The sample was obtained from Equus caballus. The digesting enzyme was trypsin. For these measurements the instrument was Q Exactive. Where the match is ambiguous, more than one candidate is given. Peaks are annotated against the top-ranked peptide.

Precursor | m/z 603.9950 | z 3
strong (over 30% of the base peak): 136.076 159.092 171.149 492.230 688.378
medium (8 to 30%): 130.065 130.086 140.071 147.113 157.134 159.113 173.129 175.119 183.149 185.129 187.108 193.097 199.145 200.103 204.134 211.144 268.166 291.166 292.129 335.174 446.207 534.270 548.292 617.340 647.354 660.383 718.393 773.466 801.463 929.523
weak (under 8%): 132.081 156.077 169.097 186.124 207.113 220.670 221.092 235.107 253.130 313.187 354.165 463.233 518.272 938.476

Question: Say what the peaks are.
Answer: 147.113 y1 +K | 204.134 y2 +G | 335.174 y3 +M | 463.233 y4 +Q | 534.270 y5 +A | 647.354 y6 +L | 718.393 y7 +A | 938.476 y9 +GY | 518.272 b4 | 617.340 b5 +V | 688.378 b6 +A | 801.463 b7 +I | 929.523 b9 +AG | 130.086 y1-NH3 | 186.124 y2-H2O | 187.108 y2-NH3 | 446.207 y4-NH3 | 660.383 a6 | 773.466 a7 | 157.134 internal-AI-CO | 185.129 internal-AI | 193.097 internal-GY-CO | 200.103 internal-AQ | 207.113 internal-YA-CO | 221.092 internal-GY | 235.107 internal-YA | 292.129 internal-AGY | 313.187 internal-LAQ | 136.076 imm Y

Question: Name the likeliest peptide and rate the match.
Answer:
  RPYTVAIAGYALAQMGK - 99%